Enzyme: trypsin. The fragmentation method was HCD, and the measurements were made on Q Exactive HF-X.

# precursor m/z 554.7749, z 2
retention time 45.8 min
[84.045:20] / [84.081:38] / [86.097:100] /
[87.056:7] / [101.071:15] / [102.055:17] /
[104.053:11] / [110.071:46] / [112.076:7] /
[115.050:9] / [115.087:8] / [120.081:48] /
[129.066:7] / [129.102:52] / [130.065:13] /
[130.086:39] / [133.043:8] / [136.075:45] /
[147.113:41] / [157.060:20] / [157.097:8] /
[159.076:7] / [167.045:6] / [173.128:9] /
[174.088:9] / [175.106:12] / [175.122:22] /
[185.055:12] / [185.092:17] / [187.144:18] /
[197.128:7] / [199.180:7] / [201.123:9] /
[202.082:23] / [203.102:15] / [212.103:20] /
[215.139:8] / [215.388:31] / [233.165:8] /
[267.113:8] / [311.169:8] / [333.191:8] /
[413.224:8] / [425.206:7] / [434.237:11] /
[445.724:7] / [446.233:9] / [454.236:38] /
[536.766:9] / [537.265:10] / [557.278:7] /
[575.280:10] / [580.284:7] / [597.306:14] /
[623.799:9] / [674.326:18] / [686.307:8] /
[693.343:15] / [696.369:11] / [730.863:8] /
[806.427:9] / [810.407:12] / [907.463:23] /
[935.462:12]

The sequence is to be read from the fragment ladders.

Precursor m/z = 554.7749, charge = 2+, neutral mass = 1107.535 Da.

y series | from C-terminus | start H2O + H+ (19.018):
y1 147.113: +128.095 = K
y2 333.191: +186.078 = W
y3 434.237: +101.046 = T
y4 597.306: +163.069 = Y
y5 696.369: +99.063 = V
y6 810.407: +114.038 = N
y7 907.463: +97.056 = P
Remainder from the last y ion to MH+: 201.08 = maybe N + S; order not shown

Sequence with mass gaps: [201.08]PNVYTWK.

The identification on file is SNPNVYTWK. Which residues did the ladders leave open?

SN weighs 201.075, for the gap of 201.08.
Peptide mass: 1107.535 Da (calculated).

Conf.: 99%
Assigned peaks: y1 (147.11) | y2 (333.19) | y3 (434.24) | y4 (597.31) | y5 (696.37) | y6 (810.41) | y7 (907.46) | y7++ (454.24) | b2 (202.08) | y1-H2O (129.10) | y1-NH3 (130.09) | y7-NH3++ (445.72) | b2-NH3 (185.06) | a2 (174.09) | int. PNV (311.17) | int. PNVYT (575.28) | Imm-K-NH3 (84.08) | Imm-N (87.06) | Imm-Y (136.08)